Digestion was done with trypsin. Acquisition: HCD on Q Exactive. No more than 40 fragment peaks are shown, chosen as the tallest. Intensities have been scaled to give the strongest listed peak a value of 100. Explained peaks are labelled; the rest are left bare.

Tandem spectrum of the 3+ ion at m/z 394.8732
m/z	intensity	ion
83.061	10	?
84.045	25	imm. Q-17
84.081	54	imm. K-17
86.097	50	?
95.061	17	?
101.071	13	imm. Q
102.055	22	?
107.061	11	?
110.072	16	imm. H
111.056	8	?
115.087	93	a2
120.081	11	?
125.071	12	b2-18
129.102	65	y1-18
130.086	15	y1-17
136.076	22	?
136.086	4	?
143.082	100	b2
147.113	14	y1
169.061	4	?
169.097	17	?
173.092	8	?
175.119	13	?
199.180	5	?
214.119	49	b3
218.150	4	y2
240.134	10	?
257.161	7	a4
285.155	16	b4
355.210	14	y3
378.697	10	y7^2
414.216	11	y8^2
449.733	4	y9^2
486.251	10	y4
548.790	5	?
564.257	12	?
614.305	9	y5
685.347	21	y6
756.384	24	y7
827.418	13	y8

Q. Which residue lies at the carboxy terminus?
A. Lysine [K].

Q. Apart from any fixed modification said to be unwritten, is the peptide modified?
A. No reportable modification.

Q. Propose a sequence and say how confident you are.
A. AAAAAAAAQMHAK
Certainty: 99%

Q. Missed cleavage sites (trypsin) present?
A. No missed cleavages.